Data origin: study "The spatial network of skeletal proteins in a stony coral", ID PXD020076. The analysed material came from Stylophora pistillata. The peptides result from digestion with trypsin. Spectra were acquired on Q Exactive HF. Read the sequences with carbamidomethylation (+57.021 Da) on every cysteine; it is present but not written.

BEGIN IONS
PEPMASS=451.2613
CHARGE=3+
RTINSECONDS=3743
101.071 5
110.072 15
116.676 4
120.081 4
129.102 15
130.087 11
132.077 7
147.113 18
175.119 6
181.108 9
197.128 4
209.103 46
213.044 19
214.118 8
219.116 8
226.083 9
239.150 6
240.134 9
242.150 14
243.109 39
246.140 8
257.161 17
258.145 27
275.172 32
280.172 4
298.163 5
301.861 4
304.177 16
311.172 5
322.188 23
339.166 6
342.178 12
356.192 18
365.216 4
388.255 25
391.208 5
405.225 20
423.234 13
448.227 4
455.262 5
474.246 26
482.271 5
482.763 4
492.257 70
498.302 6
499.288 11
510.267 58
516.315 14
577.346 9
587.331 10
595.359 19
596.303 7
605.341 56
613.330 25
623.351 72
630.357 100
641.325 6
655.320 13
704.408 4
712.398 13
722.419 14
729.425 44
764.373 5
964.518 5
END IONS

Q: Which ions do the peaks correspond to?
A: 101.07 = Q immonium, 110.07 = H immonium, 129.10 = y1-H2O, 130.09 = y1-NH3, 147.11 = y1, 181.11 = a2, 209.10 = b2, 214.12 = VN internal, 242.15 = QI internal, 243.11 = NQ internal, 257.16 = y2-H2O, 258.15 = y2-NH3, 275.17 = y2, 304.18 = b3-H2O, 322.19 = b3, 342.18 = VNQ internal, 356.19 = NQI internal, 365.22 = y6 2+, 388.26 = y3, 405.23 = b4-H2O, 423.23 = b4, 455.26 = LVNQ internal, 474.25 = b9-NH3 2+, 482.27 = a5, 482.76 = b9 2+, 492.26 = b5-H2O, 498.30 = y4-H2O, 499.29 = y4-NH3, 510.27 = b5, 516.32 = y4, 595.36 = a6, 605.34 = b6-H2O, 613.33 = y5-NH3, 623.35 = b6, 630.36 = y5, 704.41 = b7-H2O, 712.40 = y6-NH3, 722.42 = b7, 729.43 = y6, 964.52 = b9

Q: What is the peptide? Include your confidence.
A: HALTSLVNQIQK
How sure: secure, 99%

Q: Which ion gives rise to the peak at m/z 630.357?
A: Ion: y5. m/z: 630.357. Corresponds to the last 5 residues (NQIQK), charge 1+.

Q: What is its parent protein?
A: Uncharacterized protein (AWC38_SpisGene4292, A0A2B4SPA7), residues 347 to 358.